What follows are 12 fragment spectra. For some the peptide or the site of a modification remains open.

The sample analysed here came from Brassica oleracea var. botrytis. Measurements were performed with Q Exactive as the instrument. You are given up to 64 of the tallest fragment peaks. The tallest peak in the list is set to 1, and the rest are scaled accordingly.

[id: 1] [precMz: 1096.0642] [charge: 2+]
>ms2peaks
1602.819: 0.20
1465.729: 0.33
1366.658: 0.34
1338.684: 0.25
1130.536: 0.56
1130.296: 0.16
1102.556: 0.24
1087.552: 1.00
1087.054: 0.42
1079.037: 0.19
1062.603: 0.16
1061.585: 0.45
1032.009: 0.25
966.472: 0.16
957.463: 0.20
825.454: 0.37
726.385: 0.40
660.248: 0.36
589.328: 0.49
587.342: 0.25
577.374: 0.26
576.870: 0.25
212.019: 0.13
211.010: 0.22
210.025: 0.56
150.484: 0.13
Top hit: not identified
Neutral mass: 2190.114 Da

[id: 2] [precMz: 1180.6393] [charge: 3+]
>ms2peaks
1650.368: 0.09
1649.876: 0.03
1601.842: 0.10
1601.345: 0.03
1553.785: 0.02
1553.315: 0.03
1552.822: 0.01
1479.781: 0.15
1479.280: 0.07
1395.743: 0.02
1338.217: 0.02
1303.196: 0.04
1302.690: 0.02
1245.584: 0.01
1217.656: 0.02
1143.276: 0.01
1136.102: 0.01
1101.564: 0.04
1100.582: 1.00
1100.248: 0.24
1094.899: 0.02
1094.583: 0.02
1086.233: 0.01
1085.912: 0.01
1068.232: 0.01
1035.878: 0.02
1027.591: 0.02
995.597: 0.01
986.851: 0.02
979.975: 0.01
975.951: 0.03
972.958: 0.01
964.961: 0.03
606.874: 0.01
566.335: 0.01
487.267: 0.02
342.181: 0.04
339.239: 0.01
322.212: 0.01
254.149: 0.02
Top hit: unidentified
Neutral mass: 3538.896 Da

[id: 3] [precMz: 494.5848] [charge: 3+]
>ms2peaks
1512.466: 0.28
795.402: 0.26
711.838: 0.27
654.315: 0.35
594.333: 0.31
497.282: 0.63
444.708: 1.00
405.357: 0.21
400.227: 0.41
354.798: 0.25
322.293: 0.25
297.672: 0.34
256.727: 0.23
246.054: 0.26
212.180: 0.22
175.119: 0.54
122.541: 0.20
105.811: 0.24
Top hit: not identified
Neutral mass: 1480.733 Da

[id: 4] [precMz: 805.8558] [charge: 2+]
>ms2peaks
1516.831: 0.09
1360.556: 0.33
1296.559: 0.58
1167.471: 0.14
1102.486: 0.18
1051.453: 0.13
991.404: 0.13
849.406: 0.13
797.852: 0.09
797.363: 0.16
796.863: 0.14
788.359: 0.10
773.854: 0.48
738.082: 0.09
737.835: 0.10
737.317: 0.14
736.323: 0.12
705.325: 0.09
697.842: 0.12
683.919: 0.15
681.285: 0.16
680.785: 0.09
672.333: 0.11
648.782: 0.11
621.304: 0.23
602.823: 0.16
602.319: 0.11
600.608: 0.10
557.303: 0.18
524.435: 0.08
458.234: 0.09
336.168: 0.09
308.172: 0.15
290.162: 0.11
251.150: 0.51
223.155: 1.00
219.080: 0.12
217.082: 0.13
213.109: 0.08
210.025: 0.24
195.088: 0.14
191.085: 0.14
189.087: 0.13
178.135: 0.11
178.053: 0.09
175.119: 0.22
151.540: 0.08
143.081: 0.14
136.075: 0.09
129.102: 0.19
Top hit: HIGHDEWDVAM[Oxidation]ER
Confidence: 0.99
Cleavages seen: 7 of 12 | Neutral mass: 1609.697 Da
Ion assignments:
m/z 223.16: a2
m/z 1296.56: y11-CH4SO
m/z 251.15: b2
m/z 773.85: p-CH4SO++
m/z 1360.56: y11
m/z 621.30: y5
m/z 175.12: y1
m/z 557.30: y5-CH4SO
m/z 1102.49: y9-CH4SO
m/z 797.36: p-H2O++ iso1
m/z 308.17: b3
m/z 737.32: y12++
m/z 796.86: p-H2O++
m/z 1051.45: y8
m/z 736.32: y6
m/z 648.78: y11-CH4SO++
m/z 290.16: b3-H2O
m/z 672.33: y6-CH4SO
m/z 705.33: y12-CH4SO++
m/z 797.85: p-H2O++ iso2
m/z 680.79: y11++
m/z 458.23: y4-CH4SO

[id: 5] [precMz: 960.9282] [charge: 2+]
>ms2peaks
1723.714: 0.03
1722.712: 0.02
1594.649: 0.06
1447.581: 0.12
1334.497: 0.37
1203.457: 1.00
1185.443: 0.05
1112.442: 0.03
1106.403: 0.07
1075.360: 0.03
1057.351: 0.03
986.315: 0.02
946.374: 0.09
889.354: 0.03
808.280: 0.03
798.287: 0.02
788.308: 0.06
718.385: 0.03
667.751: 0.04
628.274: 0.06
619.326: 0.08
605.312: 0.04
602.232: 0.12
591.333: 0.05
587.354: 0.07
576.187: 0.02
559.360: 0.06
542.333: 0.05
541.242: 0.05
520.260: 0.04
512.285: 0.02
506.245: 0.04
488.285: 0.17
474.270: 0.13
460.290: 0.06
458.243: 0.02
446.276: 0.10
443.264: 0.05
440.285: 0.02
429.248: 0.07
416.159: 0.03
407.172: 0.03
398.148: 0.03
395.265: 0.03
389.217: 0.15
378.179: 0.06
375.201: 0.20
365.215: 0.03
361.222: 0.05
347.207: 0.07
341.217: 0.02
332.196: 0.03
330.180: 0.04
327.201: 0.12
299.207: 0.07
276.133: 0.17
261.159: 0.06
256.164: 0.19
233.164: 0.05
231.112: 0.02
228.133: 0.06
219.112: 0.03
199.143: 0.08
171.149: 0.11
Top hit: VVGAFIMPC[Carbamidomethyl]GTC[Carbamidomethyl]SYC[Carbamidomethyl]AK
Confidence: 0.99
Cleavages seen: 13 of 16 | Neutral mass: 1919.842 Da
Ion assignments:
m/z 1203.46: y10
m/z 1334.50: y11
m/z 375.20: internal VGAF
m/z 256.16: b3
m/z 276.13: internal GAF
m/z 389.22: internal GAFI
m/z 474.27: b5
m/z 1447.58: y12
m/z 327.20: b4
m/z 602.23: y10++
m/z 171.15: a2
m/z 446.28: a5
m/z 946.37: y8
m/z 199.14: b2
m/z 587.35: b6
m/z 299.21: a4
m/z 1106.40: y9
m/z 1594.65: y13
m/z 378.18: y3
m/z 628.27: y5
m/z 228.13: internal VGA
m/z 788.31: y6
m/z 559.36: a6
m/z 261.16: internal FI
m/z 233.16: internal FI-CO
m/z 1185.44: y10-H2O
m/z 541.24: y4
m/z 667.75: y11++
m/z 889.35: y7
m/z 1723.71: y15 iso1
m/z 332.20: internal AFI
m/z 416.16: internal PC[Carbamidomethyl]GT
m/z 219.11: internal AF
m/z 1722.71: y15
m/z 576.19: internal PC[Carbamidomethyl]GTC[Carbamidomethyl]

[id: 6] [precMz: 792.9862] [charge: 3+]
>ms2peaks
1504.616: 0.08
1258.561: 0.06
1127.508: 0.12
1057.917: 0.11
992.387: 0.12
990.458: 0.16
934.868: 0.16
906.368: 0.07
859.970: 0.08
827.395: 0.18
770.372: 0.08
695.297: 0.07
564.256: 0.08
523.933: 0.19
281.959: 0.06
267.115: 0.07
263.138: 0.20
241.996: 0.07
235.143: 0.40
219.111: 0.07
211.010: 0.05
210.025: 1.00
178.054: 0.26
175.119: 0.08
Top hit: VYMDGC[Carbamidomethyl]FDMMHYGHC[Carbamidomethyl]NALR
Confidence: 0.99
Cleavages seen: 12 of 18 | Neutral mass: 2375.937 Da
Ion assignments:
m/z 235.14: a2
m/z 263.14: b2
m/z 827.40: y7
m/z 934.87: y15++
m/z 990.46: y8
m/z 1127.51: y9
m/z 992.39: y16++
m/z 1057.92: y17++
m/z 770.37: y6
m/z 175.12: y1
m/z 1504.62: y12
m/z 564.26: y9++
m/z 906.37: y14++
m/z 695.30: y11++
m/z 1258.56: y10

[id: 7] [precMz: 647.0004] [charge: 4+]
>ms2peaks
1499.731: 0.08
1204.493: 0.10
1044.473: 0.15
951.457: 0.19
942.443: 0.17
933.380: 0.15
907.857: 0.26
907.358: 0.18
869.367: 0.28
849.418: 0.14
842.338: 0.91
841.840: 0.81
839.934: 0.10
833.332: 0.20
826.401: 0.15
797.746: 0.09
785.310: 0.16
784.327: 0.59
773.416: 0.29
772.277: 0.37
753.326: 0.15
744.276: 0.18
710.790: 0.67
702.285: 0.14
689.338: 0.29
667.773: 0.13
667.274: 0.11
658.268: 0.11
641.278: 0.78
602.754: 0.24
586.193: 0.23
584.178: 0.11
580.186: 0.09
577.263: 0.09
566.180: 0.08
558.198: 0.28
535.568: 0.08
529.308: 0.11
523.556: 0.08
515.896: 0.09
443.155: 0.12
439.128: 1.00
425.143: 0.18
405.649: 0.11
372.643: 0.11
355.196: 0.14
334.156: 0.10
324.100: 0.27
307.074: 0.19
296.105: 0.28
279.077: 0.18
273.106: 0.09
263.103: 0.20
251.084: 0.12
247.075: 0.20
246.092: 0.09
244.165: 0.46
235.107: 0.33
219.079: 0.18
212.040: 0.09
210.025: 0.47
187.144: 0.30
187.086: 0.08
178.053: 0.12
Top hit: C[Carbamidomethyl]YDFWMDFSEC[Carbamidomethyl]MSHC[Carbamidomethyl]REPK
Confidence: 0.99
Cleavages seen: 14 of 18 | Neutral mass: 2583.972 Da
Ion assignments:
m/z 439.13: b3
m/z 842.34: y13++ iso1
m/z 841.84: y13++
m/z 710.79: y11++
m/z 784.33: y12++
m/z 244.17: y2
m/z 772.28: b5
m/z 235.11: internal FS
m/z 689.34: y5
m/z 296.11: a2
m/z 558.20: a4
m/z 324.10: b2
m/z 907.86: y14++ iso1
m/z 602.75: y9++
m/z 586.19: b4
m/z 263.10: internal DF
m/z 247.08: internal MD
m/z 833.33: y13-NH3++
m/z 907.36: y14++
m/z 219.08: internal MS
m/z 744.28: a5
m/z 826.40: y6
m/z 1044.47: y8
m/z 355.20: y3-H2O
m/z 702.29: y11-NH3++
m/z 667.77: y10++ iso1
m/z 667.27: y10++
m/z 658.27: y10-H2O++
m/z 529.31: y4
m/z 1204.49: y9
m/z 334.16: internal FW

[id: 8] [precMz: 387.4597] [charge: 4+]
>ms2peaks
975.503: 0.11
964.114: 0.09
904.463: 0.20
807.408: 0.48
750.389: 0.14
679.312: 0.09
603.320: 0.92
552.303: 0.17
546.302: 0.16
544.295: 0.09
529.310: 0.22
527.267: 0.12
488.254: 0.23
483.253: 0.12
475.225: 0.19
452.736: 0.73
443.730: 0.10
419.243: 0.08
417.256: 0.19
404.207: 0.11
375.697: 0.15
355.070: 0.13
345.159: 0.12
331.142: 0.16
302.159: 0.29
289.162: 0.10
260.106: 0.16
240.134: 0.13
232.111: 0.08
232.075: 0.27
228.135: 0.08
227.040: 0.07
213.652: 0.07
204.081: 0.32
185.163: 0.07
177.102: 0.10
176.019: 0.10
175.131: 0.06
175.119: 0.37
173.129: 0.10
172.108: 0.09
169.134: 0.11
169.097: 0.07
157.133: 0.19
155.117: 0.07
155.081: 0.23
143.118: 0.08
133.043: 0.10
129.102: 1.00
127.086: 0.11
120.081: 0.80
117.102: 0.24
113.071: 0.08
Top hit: VC[Carbamidomethyl]AIKAPGFGENRK
Confidence: 0.99
Cleavages seen: 11 of 13 | Neutral mass: 1545.810 Da
Ion assignments:
m/z 129.10: y1-H2O
m/z 603.32: y5
m/z 120.08: F immonium
m/z 452.74: y8++
m/z 807.41: y7
m/z 204.08: internal C[Carbamidomethyl]A-CO
m/z 232.08: internal C[Carbamidomethyl]A
m/z 488.25: y9++
m/z 155.08: internal PG
m/z 904.46: y8
m/z 417.26: y3
m/z 552.30: y10++
m/z 331.14: b3
m/z 546.30: y4
m/z 260.11: b2
m/z 375.70: y6++
m/z 750.39: y6
m/z 345.16: internal C[Carbamidomethyl]AI
m/z 483.25: y13+++
m/z 975.50: y9
m/z 127.09: internal PG-CO
m/z 404.21: y7++
m/z 133.04: C(cam) immonium
m/z 443.73: y8-H2O++
m/z 232.11: a2
m/z 169.10: internal AP

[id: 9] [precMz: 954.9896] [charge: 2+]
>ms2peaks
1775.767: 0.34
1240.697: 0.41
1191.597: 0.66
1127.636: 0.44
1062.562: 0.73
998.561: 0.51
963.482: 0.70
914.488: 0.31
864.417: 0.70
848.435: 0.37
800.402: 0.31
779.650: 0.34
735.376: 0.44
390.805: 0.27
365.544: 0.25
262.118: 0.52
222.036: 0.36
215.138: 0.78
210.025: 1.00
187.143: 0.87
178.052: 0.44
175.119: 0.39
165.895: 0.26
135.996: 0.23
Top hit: no reliable match
Neutral mass: 1907.965 Da

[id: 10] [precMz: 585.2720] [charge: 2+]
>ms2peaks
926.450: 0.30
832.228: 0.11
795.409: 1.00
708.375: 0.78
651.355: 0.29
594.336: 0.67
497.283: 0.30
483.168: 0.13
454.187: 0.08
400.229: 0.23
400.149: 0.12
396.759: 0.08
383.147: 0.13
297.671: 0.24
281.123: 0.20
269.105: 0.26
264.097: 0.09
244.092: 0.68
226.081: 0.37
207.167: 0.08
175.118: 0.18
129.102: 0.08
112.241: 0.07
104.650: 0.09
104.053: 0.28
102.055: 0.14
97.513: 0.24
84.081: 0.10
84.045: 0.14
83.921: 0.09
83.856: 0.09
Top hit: ENM[Oxidation]AGGPPPQR
Confidence: 0.99
Cleavages seen: 7 of 10 | Neutral mass: 1168.529 Da
Ion assignments:
m/z 708.38: y7
m/z 244.09: b2
m/z 594.34: y5
m/z 226.08: b2-H2O
m/z 497.28: y4
m/z 926.45: y9
m/z 651.36: y6
m/z 104.05: M immonium
m/z 297.67: y5++
m/z 400.23: y3
m/z 175.12: y1
m/z 102.06: a1
m/z 84.05: E-H2O immonium

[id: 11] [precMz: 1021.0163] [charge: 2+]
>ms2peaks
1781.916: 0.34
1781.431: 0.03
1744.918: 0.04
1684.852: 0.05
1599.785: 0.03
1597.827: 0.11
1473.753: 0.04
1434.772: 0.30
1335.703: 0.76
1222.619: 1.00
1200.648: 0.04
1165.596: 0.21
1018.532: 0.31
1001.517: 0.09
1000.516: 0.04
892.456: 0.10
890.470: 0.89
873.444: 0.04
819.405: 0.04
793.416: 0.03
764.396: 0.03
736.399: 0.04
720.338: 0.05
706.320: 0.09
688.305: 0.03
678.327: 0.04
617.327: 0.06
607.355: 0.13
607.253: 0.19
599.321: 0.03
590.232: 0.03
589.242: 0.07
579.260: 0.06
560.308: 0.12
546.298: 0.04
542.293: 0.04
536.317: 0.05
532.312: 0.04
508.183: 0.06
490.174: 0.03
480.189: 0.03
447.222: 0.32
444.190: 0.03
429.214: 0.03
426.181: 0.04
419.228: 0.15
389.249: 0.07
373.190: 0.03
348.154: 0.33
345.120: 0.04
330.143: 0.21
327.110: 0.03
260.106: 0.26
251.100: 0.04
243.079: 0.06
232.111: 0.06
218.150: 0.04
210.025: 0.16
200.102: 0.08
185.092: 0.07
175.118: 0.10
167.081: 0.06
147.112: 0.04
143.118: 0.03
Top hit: VC[Carbamidomethyl]PSYVLGFQPGEAFTIR
Confidence: 0.99
Cleavages seen: 15 of 17 | Neutral mass: 2040.018 Da
Ion assignments:
m/z 1222.62: y11
m/z 890.47: y8
m/z 1335.70: y12
m/z 1781.92: y16
m/z 348.15: internal PSY
m/z 447.22: internal PSYV
m/z 1018.53: y9
m/z 1434.77: y13
m/z 260.11: b2
m/z 1165.60: y10
m/z 330.14: internal PSY-H2O
m/z 607.25: b5
m/z 607.36: y5
m/z 560.31: internal PSYVL
m/z 1597.83: y14
m/z 175.12: y1
m/z 706.32: b6
m/z 389.25: y3
m/z 589.24: b5-H2O
m/z 185.09: internal PS
m/z 167.08: internal PS-H2O
m/z 579.26: a5
m/z 508.18: internal C[Carbamidomethyl]PSY
m/z 232.11: a2
m/z 617.33: internal PSYVLG
m/z 1684.85: y15
m/z 536.32: y4
m/z 736.40: y6
m/z 873.44: y8-NH3
m/z 251.10: internal SY
m/z 426.18: b4-H2O
m/z 1000.52: y9-H2O
m/z 678.33: a6
m/z 819.41: b7
m/z 345.12: internal C[Carbamidomethyl]PS
m/z 688.31: b6-H2O
m/z 373.19: internal FQP
m/z 793.42: y7
m/z 327.11: internal C[Carbamidomethyl]PS-H2O
m/z 444.19: b4

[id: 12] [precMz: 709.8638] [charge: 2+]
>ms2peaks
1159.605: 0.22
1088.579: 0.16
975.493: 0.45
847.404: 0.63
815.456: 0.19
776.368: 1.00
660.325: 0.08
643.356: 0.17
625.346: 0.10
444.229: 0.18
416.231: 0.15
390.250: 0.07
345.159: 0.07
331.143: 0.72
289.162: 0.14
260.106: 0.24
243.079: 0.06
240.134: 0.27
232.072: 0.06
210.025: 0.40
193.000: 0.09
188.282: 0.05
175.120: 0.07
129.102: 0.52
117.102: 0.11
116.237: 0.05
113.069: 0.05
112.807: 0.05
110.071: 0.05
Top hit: VC[Carbamidomethyl]AIKAPGFGENR
Confidence: 0.99
Cleavages seen: 8 of 12 | Neutral mass: 1417.713 Da
Ion assignments:
m/z 776.37: y7
m/z 331.14: b3
m/z 847.40: y8
m/z 975.49: y9
m/z 260.11: b2
m/z 1159.61: y11
m/z 444.23: b4
m/z 643.36: b6
m/z 1088.58: y10
m/z 416.23: a4
m/z 289.16: y2
m/z 625.35: b6-H2O
m/z 660.33: y12++
m/z 175.12: y1
m/z 345.16: internal C[Carbamidomethyl]AI
m/z 232.07: internal C[Carbamidomethyl]A